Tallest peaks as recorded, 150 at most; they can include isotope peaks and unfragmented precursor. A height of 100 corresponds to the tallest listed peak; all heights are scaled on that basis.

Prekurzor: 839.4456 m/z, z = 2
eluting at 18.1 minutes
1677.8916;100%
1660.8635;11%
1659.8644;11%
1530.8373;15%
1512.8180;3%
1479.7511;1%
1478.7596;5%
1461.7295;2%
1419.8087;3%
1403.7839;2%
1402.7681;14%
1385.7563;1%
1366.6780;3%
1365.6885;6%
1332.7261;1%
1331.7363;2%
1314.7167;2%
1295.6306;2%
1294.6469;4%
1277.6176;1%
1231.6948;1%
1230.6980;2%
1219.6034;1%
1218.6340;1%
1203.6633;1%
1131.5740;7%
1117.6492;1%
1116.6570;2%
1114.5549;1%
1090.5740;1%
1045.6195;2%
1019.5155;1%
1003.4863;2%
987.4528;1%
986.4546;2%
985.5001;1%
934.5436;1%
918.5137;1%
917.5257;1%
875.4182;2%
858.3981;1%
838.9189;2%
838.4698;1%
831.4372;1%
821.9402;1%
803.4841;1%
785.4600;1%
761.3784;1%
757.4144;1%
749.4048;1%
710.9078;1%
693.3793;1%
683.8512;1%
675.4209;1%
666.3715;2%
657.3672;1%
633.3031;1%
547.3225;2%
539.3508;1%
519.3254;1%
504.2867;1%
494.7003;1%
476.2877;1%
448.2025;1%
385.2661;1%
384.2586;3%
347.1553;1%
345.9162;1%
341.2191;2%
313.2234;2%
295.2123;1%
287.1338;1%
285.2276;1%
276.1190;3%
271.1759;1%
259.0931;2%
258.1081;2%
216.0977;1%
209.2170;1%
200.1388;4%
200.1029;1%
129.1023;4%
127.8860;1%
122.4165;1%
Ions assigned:
1677.89  precursor
1530.84  b14
1402.77  b13
1131.57  y10
1365.69  y12
1478.76  y13
1294.65  y11
200.14  b2
1512.82  b14-18
276.12  y2
384.26  b4
258.11  y2-18
1003.49  y9
1230.70  b11
313.22  b3
986.45  y9-17
1314.72  b12-17
547.32  b5
1045.62  b9
875.42  y8
1461.73  y13-17
1331.74  b12
666.37  b12^2+
259.09  y2-17
1116.66  b10
675.42  b6
917.53  b8
761.38  y7
785.46  b7-18
1479.75  y13 isotope
1114.55  y10-17
693.38  b13-17^2+
295.21  b3-18
519.33  a5
1277.62  y11-17
200.10  int AQ
757.41  b14-17^2+
476.29  int KIAY
1385.76  b13-17
347.16  y3
448.20  y4
216.10  int NT
803.48  b7
858.40  y8-17
657.37  b12-18^2+
987.45  y9-17 isotope
285.23  a3
287.13  int ANT
1231.69  b11 isotope
Proposed sequence: AKIAYKQNKANTAQE
Chance of being right: 90%
Also possible: none found
Modified residues: none
Cleavages seen: 13 of 14
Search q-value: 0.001
Source protein: Gap junction gamma-1 protein (GJC1, P36383)
Protein positions: 307-321
Taxon: Homo sapiens
Order not shown by the fragments: A1-K2

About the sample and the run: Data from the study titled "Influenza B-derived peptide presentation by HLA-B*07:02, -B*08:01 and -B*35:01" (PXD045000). Sample species: Homo sapiens. Experimental condition: strain: C1R.B*07:02; material: B-lymphoblastoid cells; genotype: transfected with HLA-B*07:02; treatment: uninfected; extract: HLA class I peptides immunopurified with W6/32 antibody; fraction: pool 5. The spectra come from peptides that were not subjected to protease digestion. Measurements were performed with Q Exactive as the instrument.